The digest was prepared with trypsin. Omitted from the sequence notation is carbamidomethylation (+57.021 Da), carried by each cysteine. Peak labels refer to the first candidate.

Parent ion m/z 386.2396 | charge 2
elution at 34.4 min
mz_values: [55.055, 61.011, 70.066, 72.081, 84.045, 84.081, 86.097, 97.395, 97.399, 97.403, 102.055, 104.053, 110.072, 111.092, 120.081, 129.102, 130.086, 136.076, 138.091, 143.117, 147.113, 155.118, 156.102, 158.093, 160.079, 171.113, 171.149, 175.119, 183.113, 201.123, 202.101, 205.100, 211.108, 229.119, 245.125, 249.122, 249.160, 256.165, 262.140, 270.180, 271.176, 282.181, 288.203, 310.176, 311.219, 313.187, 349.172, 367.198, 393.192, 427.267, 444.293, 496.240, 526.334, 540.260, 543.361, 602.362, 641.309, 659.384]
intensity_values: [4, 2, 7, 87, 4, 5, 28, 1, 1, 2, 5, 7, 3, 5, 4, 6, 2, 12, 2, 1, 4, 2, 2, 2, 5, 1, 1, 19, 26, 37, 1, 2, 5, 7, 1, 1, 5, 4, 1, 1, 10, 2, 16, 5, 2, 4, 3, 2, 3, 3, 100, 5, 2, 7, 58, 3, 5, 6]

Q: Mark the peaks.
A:
- y(1) +R, 175.119
- y(2) +L, 288.203
- y(4) +GV, 444.293
- y(5) +V, 543.361
- b(2) +EV, 229.119
- y(1)-17, 158.093
- y(2)-17, 271.176
- y(4)-17, 427.267
- y(5)-17, 526.334
- b(2)-18, 211.108
- b(3)-18, 310.176
- b(4)-18, 367.198
- a(1), 102.055
- a(2), 201.123
- internal VVG, 256.165
- internal GVL, 270.180
- imm. V, 72.081
- imm. E-18, 84.045
- imm. L/I, 86.097

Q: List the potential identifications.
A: EVVGVLR
Assignment confidence: high, 95%

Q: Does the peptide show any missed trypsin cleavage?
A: Missed sites: 0.